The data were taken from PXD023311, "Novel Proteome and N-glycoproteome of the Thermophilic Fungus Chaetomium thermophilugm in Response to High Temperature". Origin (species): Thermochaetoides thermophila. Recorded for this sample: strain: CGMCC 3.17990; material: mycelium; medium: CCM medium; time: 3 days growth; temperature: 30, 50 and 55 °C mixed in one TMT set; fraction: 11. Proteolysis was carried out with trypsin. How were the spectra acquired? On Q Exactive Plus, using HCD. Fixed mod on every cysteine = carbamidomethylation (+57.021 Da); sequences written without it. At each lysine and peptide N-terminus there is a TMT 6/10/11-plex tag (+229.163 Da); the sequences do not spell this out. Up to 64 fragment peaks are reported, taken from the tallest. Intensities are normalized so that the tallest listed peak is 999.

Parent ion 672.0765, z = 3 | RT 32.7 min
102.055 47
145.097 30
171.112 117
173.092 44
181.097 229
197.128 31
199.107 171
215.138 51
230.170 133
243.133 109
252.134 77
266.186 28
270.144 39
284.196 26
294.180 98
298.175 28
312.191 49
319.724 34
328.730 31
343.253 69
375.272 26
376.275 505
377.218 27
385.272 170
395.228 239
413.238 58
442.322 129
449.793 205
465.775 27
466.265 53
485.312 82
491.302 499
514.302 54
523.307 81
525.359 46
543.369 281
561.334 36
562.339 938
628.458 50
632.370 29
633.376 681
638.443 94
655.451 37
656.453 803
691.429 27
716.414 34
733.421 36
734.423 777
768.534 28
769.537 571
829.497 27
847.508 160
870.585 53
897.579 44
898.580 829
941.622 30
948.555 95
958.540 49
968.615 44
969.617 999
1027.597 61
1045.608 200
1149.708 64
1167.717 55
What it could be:
  LVTILEAPTLTAADK [99%]
Mods: only the fixed ones
Chemical formula: C86[13C]8H162N18[15N]2O27
Calculated monoisotopic mass: 2013.2127 Da
Explained intensity: 89%
Cleavages seen: 14 of 14
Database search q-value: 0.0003
Source protein: ATP synthase subunit 5, mitochondrial (CTHT_0005850, G0RY90)
Residues: 83-97
Neutral mass: 2013.208 Da
Stretches of unproven order: none
Assignments: 376.275 -> y1 | 491.302 -> y2 | 562.339 -> y3 | 633.376 -> y4 | 734.423 -> y5 | 847.508 -> y6 | 948.555 -> y7 | 1045.608 -> y8 | 523.307 -> y8++ | 343.253 -> b1 | 442.322 -> b2 | 543.369 -> b3 | 656.453 -> b4 | 769.537 -> b5 | 898.580 -> b6 | 969.617 -> b7 | 1167.717 -> b9 | 716.414 -> y5-H2O | 829.497 -> y6-H2O | 465.775 -> y7-H2O++ | 466.265 -> y7-NH3++ | 1027.597 -> y8-H2O | 514.302 -> y8-H2O++ | 525.359 -> b3-H2O | 638.443 -> b4-H2O | 1149.708 -> b9-H2O | 628.458 -> a4 | 870.585 -> a6 | 941.622 -> a7 | 145.097 -> internal TA-CO | 171.112 -> internal PT-CO | 173.092 -> internal TA | 181.097 -> internal PT-H2O | 197.128 -> internal TI-H2O | 199.107 -> internal PT | 215.138 -> internal TI | 243.133 -> internal LE | 252.134 -> internal APT-H2O | 270.144 -> internal APT | 294.180 -> internal PTL-H2O | 312.191 -> internal PTL | 413.238 -> internal PTLT | 102.055 -> E immonium | 230.170 -> whole tag